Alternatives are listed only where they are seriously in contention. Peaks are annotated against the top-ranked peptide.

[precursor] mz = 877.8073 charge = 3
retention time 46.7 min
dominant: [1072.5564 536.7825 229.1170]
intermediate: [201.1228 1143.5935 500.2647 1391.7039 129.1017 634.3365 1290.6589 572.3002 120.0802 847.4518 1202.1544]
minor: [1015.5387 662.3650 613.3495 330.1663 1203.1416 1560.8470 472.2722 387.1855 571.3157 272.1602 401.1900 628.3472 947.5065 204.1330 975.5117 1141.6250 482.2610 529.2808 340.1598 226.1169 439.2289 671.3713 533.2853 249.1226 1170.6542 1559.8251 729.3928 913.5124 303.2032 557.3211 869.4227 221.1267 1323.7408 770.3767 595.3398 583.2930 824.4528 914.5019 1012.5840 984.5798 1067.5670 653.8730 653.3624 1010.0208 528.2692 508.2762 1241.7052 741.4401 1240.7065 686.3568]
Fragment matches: -
Ranking: not identified

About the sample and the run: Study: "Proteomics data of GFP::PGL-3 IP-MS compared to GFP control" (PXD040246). Taxonomy: Caenorhabditis elegans. The sample: material: embryos; treatment: heat stress (26 °C); extract: GFP-Trap immunoprecipitation. Digestion was done with trypsin. How were the spectra acquired? On Orbitrap Exploris 480, using HCD.